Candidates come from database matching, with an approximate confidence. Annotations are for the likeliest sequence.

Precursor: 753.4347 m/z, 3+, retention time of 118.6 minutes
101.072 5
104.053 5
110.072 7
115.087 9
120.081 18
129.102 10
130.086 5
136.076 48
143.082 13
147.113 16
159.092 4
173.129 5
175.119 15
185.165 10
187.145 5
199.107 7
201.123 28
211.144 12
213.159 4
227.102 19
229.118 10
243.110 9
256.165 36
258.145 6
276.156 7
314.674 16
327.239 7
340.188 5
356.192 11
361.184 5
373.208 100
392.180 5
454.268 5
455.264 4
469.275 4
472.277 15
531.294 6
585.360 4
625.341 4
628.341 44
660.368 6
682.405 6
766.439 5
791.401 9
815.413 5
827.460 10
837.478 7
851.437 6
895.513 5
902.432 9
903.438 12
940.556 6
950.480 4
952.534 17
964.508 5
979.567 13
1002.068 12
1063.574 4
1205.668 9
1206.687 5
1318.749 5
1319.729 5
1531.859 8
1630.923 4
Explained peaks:
101.072,imm(Q)
115.087,a2
129.102,y1-H2O
130.086,y1-NH3
143.082,b2
147.113,y1
173.129,LS-CO internal
185.165,LV-CO internal
199.107,PE-CO internal
201.123,LS internal
211.144,PL internal
213.159,LV internal
227.102,PE internal
243.110,NQ internal
256.165,b3
258.145,y2-H2O
276.156,y2
340.188,PEL internal
356.192,LNQ internal
373.208,y3
454.268,y4-H2O
455.264,NQLV internal
469.275,b5
472.277,y4
585.360,y5
682.405,b7
827.460,y7
837.478,b16^2
895.513,y16^2
940.556,y8
952.534,y17^2
979.567,b10
1002.068,y18^2
1205.668,b12
1318.749,b13
Likeliest peptide: AALVNGRPLSPELLNQLVPEK
Estimated probability: 99%
Calculated mass: 2257.2794 Da | Matched intensity: 60% | Cleavages seen: 14 of 20 | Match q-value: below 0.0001 | Protein: Solute carrier family 22 member 13 (Slc22a13, Q6A4L0) | Measured neutral mass: 2257.282 Da

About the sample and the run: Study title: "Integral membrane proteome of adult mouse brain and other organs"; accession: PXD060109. The biological source of the sample is Mus musculus. Recorded for this sample: genotype: wild type; material: kidney; extract: integral membrane fraction (carbonate-extracted); time: adult. Digestion was done with trypsin.